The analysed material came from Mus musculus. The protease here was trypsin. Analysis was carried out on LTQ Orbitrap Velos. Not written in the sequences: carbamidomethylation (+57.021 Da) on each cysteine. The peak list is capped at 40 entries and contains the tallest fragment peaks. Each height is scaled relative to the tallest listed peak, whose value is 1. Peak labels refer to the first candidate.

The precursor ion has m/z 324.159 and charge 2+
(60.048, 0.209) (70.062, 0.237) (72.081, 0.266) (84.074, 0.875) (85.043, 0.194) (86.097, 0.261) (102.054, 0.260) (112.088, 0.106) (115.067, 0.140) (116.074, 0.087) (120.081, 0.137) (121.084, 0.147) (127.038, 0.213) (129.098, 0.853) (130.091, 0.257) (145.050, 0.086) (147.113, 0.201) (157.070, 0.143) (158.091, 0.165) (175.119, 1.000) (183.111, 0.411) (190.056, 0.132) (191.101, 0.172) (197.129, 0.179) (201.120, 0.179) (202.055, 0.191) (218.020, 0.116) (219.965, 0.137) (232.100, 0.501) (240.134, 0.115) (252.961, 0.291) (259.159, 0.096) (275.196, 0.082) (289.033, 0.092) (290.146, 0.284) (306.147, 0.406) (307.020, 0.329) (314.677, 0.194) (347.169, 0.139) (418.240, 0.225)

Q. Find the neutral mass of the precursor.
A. 646.303 Da, the result of (m/z minus 1.00728) times 2.

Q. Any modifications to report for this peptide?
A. No, none.

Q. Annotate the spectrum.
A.
175.119  y1 +R
290.146  y2 +D
347.169  y3 +G
158.091  y1-NH3
112.088  imm(R-NH3)

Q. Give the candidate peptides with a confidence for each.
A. TGAAGDR
Est. probability: 85%
Other possibilities: none in contention

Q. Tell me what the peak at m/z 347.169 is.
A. The annotation at m/z 347.169 is y3, which stands for the last 3 residues (GDR), charge 1+.

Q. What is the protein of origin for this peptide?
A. Kinesin family member 13B (Kif13b, A0A286YCV9), residues 263 to 269.

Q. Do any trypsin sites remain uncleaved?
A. Count: 0.